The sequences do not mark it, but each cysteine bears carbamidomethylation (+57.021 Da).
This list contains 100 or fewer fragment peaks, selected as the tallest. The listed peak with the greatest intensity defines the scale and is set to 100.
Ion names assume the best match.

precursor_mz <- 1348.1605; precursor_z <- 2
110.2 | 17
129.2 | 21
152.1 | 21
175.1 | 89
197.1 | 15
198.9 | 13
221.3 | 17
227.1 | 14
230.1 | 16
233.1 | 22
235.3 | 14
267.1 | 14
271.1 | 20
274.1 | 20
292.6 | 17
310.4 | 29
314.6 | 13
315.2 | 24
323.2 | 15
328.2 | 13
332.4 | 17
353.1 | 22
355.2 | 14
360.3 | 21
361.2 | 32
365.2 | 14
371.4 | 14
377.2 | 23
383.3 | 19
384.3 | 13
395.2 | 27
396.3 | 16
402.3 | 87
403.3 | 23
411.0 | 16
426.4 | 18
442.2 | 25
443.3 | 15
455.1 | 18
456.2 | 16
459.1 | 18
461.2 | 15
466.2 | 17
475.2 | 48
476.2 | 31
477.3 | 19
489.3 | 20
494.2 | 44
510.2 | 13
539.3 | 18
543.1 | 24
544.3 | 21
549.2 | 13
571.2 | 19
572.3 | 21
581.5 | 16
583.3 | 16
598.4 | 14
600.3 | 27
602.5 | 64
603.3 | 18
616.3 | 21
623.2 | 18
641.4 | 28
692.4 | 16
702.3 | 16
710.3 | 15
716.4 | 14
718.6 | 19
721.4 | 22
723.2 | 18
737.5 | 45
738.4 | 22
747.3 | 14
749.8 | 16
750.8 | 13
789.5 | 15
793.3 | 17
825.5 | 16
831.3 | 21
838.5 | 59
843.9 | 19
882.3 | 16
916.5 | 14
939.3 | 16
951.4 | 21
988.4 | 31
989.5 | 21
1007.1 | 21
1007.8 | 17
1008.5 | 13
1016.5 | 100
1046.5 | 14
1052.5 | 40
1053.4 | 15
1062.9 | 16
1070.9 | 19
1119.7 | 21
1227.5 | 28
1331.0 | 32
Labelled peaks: 175.1 = y1, 361.2 = y3, 489.3 = y4, 602.5 = y5, 838.5 = y7, 951.4 = y8, 1052.5 = y9, 267.1 = b2, 395.2 = b3, 494.2 = b4, 641.4 = b5, 737.5 = b13++, 377.2 = b3-H2O, 710.3 = b6-H2O, 882.3 = b8-H2O, 152.1 = a1, 466.2 = a4, 110.2 = imm H, 603.3 = y5 M+1, 1053.4 = y9 M+1
First choice: (+42.01)-HSQVFSTAEDNQSAVTIHVLQGER (confidence 80%)
Measured neutral mass: 2694.306 Da

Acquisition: The material is from Salmonella phage SPN3US. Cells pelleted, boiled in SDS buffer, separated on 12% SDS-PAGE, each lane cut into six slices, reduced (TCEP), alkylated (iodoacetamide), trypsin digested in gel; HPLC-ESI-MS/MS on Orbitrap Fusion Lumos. Experimental condition: material: cells; medium: M9CA medium with glucose. Proteins were cut into peptides with trypsin. Instrument of acquisition: Orbitrap Fusion Lumos. Fragment m/z values are accurate only to about 0.5.